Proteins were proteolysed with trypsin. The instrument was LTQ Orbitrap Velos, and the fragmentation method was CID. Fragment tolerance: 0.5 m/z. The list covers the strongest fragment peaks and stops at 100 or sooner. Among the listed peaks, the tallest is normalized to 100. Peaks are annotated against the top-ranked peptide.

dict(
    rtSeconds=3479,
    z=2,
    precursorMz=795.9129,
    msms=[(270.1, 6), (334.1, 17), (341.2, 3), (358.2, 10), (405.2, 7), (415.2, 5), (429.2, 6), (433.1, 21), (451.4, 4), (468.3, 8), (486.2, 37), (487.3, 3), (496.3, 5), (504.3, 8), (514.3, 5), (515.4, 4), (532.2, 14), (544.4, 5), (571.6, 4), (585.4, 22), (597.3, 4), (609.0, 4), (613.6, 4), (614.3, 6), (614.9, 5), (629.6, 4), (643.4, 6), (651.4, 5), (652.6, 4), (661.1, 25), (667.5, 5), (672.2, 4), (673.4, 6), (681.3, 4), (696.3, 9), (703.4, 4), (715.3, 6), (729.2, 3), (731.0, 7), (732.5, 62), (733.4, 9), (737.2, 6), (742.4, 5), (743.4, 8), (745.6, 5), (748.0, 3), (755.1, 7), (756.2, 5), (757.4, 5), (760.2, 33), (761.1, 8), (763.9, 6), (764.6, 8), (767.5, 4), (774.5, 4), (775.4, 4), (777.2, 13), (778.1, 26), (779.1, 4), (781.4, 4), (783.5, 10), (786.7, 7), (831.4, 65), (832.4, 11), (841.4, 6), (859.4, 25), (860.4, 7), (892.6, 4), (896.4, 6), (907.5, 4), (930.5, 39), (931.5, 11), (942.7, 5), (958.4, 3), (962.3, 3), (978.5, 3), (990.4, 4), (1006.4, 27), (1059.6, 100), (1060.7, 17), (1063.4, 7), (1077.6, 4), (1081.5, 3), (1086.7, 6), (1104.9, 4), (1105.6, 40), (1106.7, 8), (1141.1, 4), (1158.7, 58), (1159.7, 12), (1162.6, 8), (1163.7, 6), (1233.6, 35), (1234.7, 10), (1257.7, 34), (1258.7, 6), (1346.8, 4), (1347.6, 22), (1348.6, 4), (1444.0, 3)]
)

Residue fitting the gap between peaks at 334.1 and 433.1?
Gap of 99.0 observed, consistent with residue mass 99.1 for valine (V).

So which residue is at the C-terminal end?
K, that is, lysine.

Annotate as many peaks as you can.
358.2 y3 +NPK; 429.2 y4 +A; 486.2 y5 +G; 585.4 y6 +V; 732.5 y7 +F; 831.4 y8 +V; 930.5 y9 +V; 1059.6 y10 +E; 1158.7 y11 +V; 1257.7 y12 +V; 334.1 b3 +M[Oxidation]GE; 433.1 b4 +V; 532.2 b5 +V; 661.1 b6 +E; 760.2 b7 +V; 859.4 b8 +V; 1006.4 b9 +F; 1105.6 b10 +V; 1162.6 b11 +G; 1233.6 b12 +A; 1347.6 b13 +N; 341.2 y3-NH3; 468.3 y5-H2O; 715.3 y7-NH3; 415.2 b4-H2O; 514.3 b5-H2O; 841.4 b8-H2O; 405.2 a4; 504.3 a5; 978.5 a9; 487.3 y5 isotope; 733.4 y7 isotope; 761.1 b7 isotope; 832.4 y8 isotope; 860.4 b8 isotope; 931.5 y9 isotope; 1060.7 y10 isotope; 1106.7 b10 isotope; 1159.7 y11 isotope; 1163.7 b11 isotope; 1234.7 b12 isotope; 1258.7 y12 isotope; 1348.6 b13 isotope

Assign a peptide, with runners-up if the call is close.
M[Oxidation]GEVVEVVFVGANPK (confident)

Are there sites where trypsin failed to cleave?
No missed sites.

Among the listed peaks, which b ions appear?
b3, b4, b5, b6, b7, b8, b9, b10, b11, b12 and b13.